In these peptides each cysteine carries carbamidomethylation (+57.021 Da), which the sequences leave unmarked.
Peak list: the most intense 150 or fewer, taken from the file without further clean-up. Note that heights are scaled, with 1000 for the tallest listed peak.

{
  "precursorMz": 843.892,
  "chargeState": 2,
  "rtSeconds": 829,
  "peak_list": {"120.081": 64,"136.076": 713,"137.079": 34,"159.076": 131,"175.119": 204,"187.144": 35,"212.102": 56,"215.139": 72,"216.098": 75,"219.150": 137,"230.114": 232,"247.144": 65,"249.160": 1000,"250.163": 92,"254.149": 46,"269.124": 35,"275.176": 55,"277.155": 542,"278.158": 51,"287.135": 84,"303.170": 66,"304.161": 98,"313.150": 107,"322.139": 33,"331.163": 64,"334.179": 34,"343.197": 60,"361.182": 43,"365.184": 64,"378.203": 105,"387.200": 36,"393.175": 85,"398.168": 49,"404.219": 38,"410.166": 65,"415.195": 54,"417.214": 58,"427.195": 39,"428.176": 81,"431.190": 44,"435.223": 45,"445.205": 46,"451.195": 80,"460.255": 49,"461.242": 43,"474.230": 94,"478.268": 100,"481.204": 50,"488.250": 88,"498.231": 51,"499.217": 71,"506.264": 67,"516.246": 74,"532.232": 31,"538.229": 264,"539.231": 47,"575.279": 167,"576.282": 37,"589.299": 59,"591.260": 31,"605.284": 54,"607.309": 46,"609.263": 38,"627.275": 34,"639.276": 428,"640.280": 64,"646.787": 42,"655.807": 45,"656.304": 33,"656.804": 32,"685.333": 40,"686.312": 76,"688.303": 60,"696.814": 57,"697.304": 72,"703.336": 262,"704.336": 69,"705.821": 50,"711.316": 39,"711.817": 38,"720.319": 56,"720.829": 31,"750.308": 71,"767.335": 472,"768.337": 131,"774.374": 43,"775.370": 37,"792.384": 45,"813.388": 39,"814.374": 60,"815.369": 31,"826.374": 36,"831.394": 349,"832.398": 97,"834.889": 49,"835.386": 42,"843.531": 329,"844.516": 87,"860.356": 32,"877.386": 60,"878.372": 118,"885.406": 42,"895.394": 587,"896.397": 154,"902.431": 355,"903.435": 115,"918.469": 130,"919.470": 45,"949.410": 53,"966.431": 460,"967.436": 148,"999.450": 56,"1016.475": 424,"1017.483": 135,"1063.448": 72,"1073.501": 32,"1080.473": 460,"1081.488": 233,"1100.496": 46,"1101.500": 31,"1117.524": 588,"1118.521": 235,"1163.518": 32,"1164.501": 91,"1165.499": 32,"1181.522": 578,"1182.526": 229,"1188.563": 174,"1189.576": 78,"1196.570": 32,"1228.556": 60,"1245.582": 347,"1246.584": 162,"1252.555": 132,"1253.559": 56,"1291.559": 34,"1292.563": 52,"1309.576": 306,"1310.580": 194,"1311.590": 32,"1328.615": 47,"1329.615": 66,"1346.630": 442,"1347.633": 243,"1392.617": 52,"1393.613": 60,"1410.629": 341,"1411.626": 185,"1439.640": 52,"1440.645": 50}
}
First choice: YLTGATNAQQTSM(+15.99)ER (99%)
Calculated mass: 1685.7679 Da
Intensity explained: 81%
Bond coverage: 13 of 14
Taxon: Vibrio cholerae
Order taken from the database: Y1-L2
Peak labels: Y immonium 136.08, Y immonium M+1 137.08, TG internal 159.08, y1 175.12, LT-CO internal 187.14, QT-H2O internal 212.10, LT internal 215.14, TN internal 216.10, QT internal 230.11, a2 249.16, a2 M+1 250.16, b2 277.16, b2 M+1 278.16, y2-NH3 287.14, y2 304.16, TGAT internal 331.16, LTGA internal 343.20, b3 378.20, y3-CH4SO 387.20, TNAQ internal 415.20, b4-H2O 417.21, b4 435.22, QQTS internal 445.21, y3 451.20, y4-CH4SO 474.23, a5 478.27, b5-H2O 488.25, b5 506.26, y9-NH3²⁺ 532.23, y4 538.23, y4 M+1 539.23, y5-CH4SO 575.28, y5-CH4SO M+1 576.28, b6-H2O 589.30, y10²⁺ 591.26, b6 607.31, y5 639.28, y5 M+1 640.28, y13-H2O²⁺ 696.81, y13-NH3²⁺ 697.30, b7-H2O 703.34, b7-H2O M+1 704.34, y13²⁺ 705.82, y6-NH3 750.31, y6 767.34, y6 M+1 768.34, b8-H2O 774.37, b8-H2O M+1 775.37, b8 792.38, y7-CH4SO 831.39, y7-CH4SO M+1 832.40, precursor-H2O²⁺ 834.89, precursor-H2O²⁺ M+1 835.39, y7-H2O 877.39, y7-NH3 878.37, y7 895.39, y7 M+1 896.40, b9-H2O 902.43, b9-H2O M+1 903.44, y8-NH3 949.41, y8 966.43, y8 M+1 967.44, y9-CH4SO 1016.48, y9-CH4SO M+1 1017.48, y9-NH3 1063.45, y9 1080.47, y10-CH4SO 1117.52, y10-CH4SO M+1 1118.52, y10-H2O 1163.52, y10-NH3 1164.50, y10-NH3 M+1 1165.50, y10 1181.52, y10 M+1 1182.53, y11-CH4SO 1188.56, y11-CH4SO M+1 1189.58, y12-CH4SO 1245.58, y12-CH4SO M+1 1246.58, y11 1252.56, y11 M+1 1253.56, y12-H2O 1291.56, y12-NH3 1292.56, y12 1309.58, y12 M+1 1310.58, y12 M+2 1311.59, y13-CH4SO 1346.63, y13-CH4SO M+1 1347.63, y13-H2O 1392.62, y13-NH3 1393.61, y13 1410.63, y13 M+1 1411.63

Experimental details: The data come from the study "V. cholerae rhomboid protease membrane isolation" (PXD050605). Sample: Vibrio cholerae O1 biovar El Tor str. N16961. Membrane fractions of Vibrio cholerae wild type, a glpG deletion mutant and an rssP insertion mutant were compared by label-free proteomics. The aim was to find proteins that need the rhomboid proteases GlpG or RssP for membrane localization. Recorded for this sample: strain: N16961; material: membrane fraction; fraction: gel band 10. The peptides come from proteins digested with trypsin. Instrument of acquisition: Orbitrap Fusion Lumos.